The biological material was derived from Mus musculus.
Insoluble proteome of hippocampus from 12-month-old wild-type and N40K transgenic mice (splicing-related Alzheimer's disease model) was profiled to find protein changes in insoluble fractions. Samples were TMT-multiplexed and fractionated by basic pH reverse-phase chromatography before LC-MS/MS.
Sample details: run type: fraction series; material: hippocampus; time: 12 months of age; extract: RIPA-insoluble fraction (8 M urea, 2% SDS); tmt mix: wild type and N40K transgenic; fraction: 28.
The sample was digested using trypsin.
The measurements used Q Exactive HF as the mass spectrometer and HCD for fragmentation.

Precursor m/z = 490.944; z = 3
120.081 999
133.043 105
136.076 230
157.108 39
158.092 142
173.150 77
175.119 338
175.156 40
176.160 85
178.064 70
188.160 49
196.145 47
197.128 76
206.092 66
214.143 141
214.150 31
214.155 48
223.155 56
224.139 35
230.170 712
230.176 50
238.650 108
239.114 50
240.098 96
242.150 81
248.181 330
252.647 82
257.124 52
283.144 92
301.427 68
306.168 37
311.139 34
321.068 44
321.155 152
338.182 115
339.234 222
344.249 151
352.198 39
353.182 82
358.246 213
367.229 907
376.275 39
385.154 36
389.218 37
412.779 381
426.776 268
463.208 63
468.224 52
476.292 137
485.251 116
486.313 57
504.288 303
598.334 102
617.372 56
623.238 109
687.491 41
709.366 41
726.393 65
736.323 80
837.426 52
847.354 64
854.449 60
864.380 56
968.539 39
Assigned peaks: 120.081 immonium F, 136.076 immonium Y, 157.108 y1-H2O, 158.092 y1-NH3, 175.119 y1, 214.155 internal LQ-CO, 230.170 cleaved tag, 242.150 internal LQ, 252.647 b2 2+, 257.124 internal QQ, 283.144 internal FY-CO, 311.139 internal FY, 321.155 y2-NH3, 338.182 y2, 339.234 a1, 367.229 b1, 389.218 internal QLF, 468.224 y3-NH3, 476.292 a2, 485.251 y3, 504.288 b2, 598.334 y4, 617.372 b3, 709.366 y5-NH3, 726.393 y5, 837.426 y6-NH3, 854.449 y6
Match: [TMT6plex]-HHLQQLFYR (secure)
Modified residues: a TMT 6/10/11-plex tag on the N-terminus
Monoisotopic mass: 1469.8095 Da
Intensity explained: 61%
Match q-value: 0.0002